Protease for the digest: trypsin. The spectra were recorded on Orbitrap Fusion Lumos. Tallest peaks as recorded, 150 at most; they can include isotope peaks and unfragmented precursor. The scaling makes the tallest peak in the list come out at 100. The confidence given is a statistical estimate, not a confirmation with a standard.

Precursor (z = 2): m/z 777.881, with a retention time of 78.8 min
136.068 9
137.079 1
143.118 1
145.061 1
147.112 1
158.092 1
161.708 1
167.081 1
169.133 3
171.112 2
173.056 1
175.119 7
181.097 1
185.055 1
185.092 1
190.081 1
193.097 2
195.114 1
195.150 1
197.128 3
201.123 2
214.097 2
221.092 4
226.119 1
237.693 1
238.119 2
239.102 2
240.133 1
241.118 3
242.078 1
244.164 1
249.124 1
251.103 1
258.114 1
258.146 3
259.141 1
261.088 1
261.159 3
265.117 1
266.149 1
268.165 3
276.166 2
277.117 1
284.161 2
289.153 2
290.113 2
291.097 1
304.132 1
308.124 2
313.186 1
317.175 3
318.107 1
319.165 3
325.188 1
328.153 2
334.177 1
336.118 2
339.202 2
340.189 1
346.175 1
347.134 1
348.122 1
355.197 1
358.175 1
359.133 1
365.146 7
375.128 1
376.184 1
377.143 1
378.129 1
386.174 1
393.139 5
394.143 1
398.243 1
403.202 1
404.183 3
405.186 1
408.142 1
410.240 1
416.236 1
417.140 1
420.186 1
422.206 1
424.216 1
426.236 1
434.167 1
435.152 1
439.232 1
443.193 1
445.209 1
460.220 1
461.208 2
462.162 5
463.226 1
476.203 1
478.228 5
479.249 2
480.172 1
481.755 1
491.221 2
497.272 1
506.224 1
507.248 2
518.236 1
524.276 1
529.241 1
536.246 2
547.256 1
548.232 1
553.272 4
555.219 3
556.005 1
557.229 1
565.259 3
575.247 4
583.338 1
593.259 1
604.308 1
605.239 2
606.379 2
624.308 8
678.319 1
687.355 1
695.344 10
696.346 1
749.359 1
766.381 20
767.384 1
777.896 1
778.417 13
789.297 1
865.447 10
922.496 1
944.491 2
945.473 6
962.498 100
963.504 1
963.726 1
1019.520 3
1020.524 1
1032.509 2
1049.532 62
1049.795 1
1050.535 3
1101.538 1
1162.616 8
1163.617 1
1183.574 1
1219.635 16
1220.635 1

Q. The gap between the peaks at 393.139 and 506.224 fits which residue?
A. The distance between the peaks is 113.085, which fits the residue mass of leucine or isoleucine (L/I), 113.084.

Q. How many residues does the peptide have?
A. The peptide has 15 residues.

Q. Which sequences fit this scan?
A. N[Deamidated]GYGLSPVAAANYTR
How sure: 99%

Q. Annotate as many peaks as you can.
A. 962.498 [y9] | 1049.532 [y10] | 766.381 [y7] | 1219.635 [y12] | 695.344 [y6] | 865.447 [y8] | 1162.616 [y11] | 624.308 [y5] | 365.146 [a4] | 175.119 [y1] | 945.473 [y9-NH3] | 393.139 [b4] | 478.228 [a5] | 575.247 [b6-H2O] | 553.272 [y4] | 221.092 [internal GY] | 169.133 [internal PV-CO] | 268.165 [internal PVA] | 258.146 [internal GLS] | 1050.535 [y10 isotope] | 565.259 [a6] | 197.128 [internal PV] | 284.161 [internal SPV] | 308.124 [a3] | 1032.509 [y10-NH3] | 193.097 [internal GY-CO] | 339.202 [internal PVAA] | 171.112 [internal GL] | 201.123 [internal LS] | 536.246 [y4-NH3] | 276.166 [y2] | 336.118 [b3] | 944.491 [y9-H2O] | 410.240 [internal PVAAA] | 506.224 [b5] | 375.128 [b4-H2O] | 749.359 [y7-NH3] | 678.319 [y6-NH3] | 355.197 [internal GLSP] | 143.118 [internal GL-CO] | 173.056 [b2] | 439.232 [y3] | 422.206 [y3-NH3] | 481.755 [y9++] | 145.061 [a2] | 593.259 [b6] | 963.504 [y9 isotope] | 240.133 [internal GLS-H2O] | 420.186 [internal AANY] | 185.092 [internal SP] | 1220.635 [y12 isotope] | 334.177 [internal YGL] | 313.186 [internal VAAA] | 696.346 [y6 isotope] | 266.149 [internal SPV-H2O] | 265.117 [internal YT] | 318.107 [b3-H2O] | 158.092 [y1-NH3] | 767.384 [y7 isotope] | 1163.617 [y11 isotope] | 259.141 [y2-NH3] | 167.081 [internal SP-H2O] | 394.143 [b4 isotope]

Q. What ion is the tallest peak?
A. That peak, m/z 962.498, is y9: the last 9 residues (PVAAANYTR), charge 1+.

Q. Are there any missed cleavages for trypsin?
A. No missed cleavages.